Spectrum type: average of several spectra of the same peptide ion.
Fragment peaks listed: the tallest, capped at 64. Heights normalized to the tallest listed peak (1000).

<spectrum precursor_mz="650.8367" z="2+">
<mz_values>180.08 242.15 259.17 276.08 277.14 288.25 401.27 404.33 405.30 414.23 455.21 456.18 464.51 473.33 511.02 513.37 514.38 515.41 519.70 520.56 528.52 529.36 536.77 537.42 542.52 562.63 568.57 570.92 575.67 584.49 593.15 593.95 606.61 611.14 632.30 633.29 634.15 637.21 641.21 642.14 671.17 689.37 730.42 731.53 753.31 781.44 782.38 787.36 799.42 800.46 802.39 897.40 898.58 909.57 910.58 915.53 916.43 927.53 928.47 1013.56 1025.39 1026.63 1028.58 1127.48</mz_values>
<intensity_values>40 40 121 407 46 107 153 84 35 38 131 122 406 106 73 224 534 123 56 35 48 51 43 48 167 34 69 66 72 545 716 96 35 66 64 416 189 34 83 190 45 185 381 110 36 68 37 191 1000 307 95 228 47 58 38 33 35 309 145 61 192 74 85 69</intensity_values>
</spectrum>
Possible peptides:
* FQKS[Phospho]TDLLIR (good)
Molecular formula: C55H94N15O19P; Intensity explained: 60%; Residues whose order the peaks leave open: F1-Q2, T5-D6, I9-R10
Peak annotations: b_2-NH3 = 259.17; b_2 = 276.08; y_2 = 288.25; y_3 = 401.27; b_3 = 404.33; y_8-H3PO4(2+) = 464.51; b_4-H3PO4 = 473.33; y_8(2+) = 513.37; y_4 = 514.38; y_4 M+1 = 515.41; precursor-H2O(2+) = 642.14; b_6-H3PO4 = 689.37; y_6 = 730.42; y_6 M+1 = 731.53; b_6 = 787.36; y_7-H3PO4 = 799.42; y_7-H3PO4 M+1 = 800.46; b_7-H3PO4 = 802.39; y_7 = 897.40; y_7 M+1 = 898.58; b_8-H3PO4 = 915.53; y_8-H3PO4 = 927.53; y_8-H3PO4 M+1 = 928.47; b_8 = 1013.56; y_8 = 1025.39; b_9-H3PO4 = 1028.58

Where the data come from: Organism: Plasmodium falciparum. Fragmentation technique: CID. Fragment masses are of low resolution, good to about 0.5 m/z.